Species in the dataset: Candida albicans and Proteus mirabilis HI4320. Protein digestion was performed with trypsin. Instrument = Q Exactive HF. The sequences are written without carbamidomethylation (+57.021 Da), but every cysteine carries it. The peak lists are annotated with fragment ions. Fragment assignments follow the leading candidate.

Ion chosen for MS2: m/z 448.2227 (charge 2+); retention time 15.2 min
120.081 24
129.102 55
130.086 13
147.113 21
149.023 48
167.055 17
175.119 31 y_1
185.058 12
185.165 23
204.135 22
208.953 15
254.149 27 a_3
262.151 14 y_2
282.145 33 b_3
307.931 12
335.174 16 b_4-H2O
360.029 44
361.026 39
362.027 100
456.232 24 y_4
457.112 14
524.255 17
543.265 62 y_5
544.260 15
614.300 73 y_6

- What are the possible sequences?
  1. [Gln->pyro-Glu]-QAVASGHSR | 99%

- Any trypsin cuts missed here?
  No site was missed.

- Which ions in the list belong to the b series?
  b3.

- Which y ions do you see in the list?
  y1, y2, y4, y5 and y6.